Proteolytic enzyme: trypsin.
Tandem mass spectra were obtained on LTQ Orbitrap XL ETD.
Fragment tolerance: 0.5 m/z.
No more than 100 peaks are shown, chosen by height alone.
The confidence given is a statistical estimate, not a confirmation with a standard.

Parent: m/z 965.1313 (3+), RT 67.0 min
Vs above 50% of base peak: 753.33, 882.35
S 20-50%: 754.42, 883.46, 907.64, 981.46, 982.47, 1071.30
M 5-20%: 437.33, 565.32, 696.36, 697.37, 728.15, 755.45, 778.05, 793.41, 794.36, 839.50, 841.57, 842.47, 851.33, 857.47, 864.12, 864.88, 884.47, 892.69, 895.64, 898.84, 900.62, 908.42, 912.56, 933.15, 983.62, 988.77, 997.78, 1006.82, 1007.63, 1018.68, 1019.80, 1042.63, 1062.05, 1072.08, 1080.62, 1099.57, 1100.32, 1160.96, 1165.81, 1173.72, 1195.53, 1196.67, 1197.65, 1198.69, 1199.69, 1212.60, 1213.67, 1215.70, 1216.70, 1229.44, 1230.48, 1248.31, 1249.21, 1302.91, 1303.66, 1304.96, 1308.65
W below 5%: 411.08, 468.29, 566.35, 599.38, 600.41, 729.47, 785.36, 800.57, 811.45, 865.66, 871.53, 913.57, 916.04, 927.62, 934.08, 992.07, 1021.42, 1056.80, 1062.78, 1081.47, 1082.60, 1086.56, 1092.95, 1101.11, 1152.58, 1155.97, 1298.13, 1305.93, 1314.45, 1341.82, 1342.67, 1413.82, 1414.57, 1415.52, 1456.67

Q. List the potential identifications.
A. EGVITVEEGKGLEDELDVVEGMQFDR [0.99]

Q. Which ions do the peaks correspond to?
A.
437.33: y3+
565.32: y4+
566.35: y4+ iso1
599.38: b6+
696.36: y5+
697.37: y5+ iso1
753.33: y6+
754.42: y6+ iso1
793.41: b15++
857.47: b8+
882.35: y7+
883.46: y7+ iso1
907.64: b17++
981.46: y8+
982.47: y8+ iso1
1006.82: b19++
1042.63: b10+
1071.30: b20++
1080.62: y9+
1099.57: b11+ or b21++
1195.53: y10+
1196.67: y10+ iso1
1212.60: b12+
1229.44: b23++
1304.96: y23++
1308.65: y11+
1341.82: b13+
1342.67: b13+ iso1
1456.67: b14+

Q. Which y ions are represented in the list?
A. y3, y4, y5, y6, y7, y8, y9, y10, y11 and y23.

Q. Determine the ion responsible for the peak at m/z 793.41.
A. m/z: 793.41 | Ion: b15++ | Description: the first 15 residues (EGVITVEEGKGLEDE), charge 2+

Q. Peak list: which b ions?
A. b6, b8, b10, b12, b13, b14, b15, b17, b19, b20 and b23.

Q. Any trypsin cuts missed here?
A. Yes, 1; the enzyme did not cut after K10.